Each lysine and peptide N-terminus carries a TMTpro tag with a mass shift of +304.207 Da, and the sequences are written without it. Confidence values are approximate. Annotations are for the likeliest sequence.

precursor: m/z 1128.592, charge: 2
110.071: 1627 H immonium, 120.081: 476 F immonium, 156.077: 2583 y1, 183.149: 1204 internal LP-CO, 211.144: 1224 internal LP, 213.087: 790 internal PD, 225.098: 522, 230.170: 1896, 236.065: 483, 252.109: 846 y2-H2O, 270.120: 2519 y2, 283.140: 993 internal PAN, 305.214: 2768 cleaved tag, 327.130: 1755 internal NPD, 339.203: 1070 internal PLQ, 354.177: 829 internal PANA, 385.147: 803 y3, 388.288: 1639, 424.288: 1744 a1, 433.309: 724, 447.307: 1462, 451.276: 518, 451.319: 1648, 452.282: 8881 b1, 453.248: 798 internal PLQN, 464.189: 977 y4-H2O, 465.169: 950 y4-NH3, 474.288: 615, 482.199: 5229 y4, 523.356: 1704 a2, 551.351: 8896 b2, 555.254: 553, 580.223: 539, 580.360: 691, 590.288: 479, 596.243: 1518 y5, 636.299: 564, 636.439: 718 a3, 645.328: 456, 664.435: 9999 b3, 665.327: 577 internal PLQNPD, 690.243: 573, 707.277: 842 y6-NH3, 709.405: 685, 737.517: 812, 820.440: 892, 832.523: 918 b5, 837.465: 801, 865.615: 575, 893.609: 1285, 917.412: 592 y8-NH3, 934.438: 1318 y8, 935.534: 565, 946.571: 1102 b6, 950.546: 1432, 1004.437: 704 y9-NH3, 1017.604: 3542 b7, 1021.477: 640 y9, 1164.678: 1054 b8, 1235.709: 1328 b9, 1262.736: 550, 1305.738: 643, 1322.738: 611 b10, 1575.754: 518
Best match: FVLPANAFASPLQNPDNH
P(correct): 0.99
Modifications: only the fixed ones
Chemical formula: C97[13C]7H155N25[15N]2O29
Monoisotopic mass: 2255.1660 Da
Backbone bonds with an ion: 14 of 17
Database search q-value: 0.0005
Organism: Mus musculus
Neutral mass: 2255.169 Da
Peptide ends: one end was not made by the enzyme
Stretches of unproven order: P4-A5, P11-Q13

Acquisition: Taxonomy: Mus musculus. Experimental condition: strain: C57BL/6J; genotype: wild type; mixed in run: ages 6, 15, 24 and 30 months. Digest: trypsin. Tandem mass spectra were obtained on Orbitrap Fusion Lumos.